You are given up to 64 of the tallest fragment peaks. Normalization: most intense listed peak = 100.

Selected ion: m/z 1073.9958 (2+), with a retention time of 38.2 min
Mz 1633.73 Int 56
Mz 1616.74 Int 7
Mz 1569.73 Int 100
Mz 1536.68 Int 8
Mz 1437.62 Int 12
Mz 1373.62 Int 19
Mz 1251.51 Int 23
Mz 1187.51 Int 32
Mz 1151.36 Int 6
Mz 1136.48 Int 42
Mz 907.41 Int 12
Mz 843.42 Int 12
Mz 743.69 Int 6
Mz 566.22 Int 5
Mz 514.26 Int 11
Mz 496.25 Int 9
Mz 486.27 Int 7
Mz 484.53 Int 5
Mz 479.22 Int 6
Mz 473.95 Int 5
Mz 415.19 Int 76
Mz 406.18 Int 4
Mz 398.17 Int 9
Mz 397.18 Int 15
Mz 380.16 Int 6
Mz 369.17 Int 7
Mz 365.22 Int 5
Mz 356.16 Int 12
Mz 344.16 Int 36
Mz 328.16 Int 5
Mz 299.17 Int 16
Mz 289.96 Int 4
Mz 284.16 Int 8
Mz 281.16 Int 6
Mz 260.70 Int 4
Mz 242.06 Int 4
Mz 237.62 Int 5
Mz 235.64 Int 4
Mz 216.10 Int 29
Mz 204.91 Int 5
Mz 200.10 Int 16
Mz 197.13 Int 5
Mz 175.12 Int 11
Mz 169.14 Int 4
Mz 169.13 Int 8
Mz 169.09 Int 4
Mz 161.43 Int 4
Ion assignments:
  175.12 y1 +R
  566.22 y4 +EM(+15.99)D
  907.41 y7 +EIV
  1136.48 y10 +GGD
  1251.51 y11 +N(+0.98)
  1437.62 y13 +SV
  1536.68 y14 +V
  1633.73 y15 +P
  216.10 b2 +SQ
  344.16 b3 +Q
  415.19 b4 +A
  514.26 b5 +V
  843.42 y7-CH4SO
  1187.51 y11-CH4SO
  1373.62 y13-CH4SO
  1569.73 y15-CH4SO
  397.18 b4-H2O
  398.17 b4-NH3
  496.25 b5-H2O
  486.27 a5
  169.13 VP-CO internal
  197.13 VP internal
  200.10 QA internal
  284.16 PVS internal
  299.17 QAV internal
  328.16 QQA internal
Likeliest peptide: SQQAVPVSVN(+0.98)GGDEIVEM(+15.99)DR
Match confidence: 99%
Runners-up: none in contention
Monoisotopic mass: 2145.9848 Da
Explained intensity: 84%
Bonds covered: 11 of 19
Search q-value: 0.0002
Protein: Dihydrolipoamide acetyltransferase component of pyruvate dehydrogenase complex (Fjoh_4988, A5F9X8)
Taxon: Flavobacterium johnsoniae
Order taken from the database: S1-Q2, S8-V9, G11-D13, E14-V16, E17-D19

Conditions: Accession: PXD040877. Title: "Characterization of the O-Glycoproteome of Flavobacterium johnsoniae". In terms of species, the sample is from Flavobacterium johnsoniae UW101. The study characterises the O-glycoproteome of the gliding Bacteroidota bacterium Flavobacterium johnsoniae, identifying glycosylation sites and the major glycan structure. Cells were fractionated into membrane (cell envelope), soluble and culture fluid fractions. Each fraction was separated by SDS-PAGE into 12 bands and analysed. Peptides were produced with trypsin as the protease. Which instrument? Orbitrap Fusion Lumos.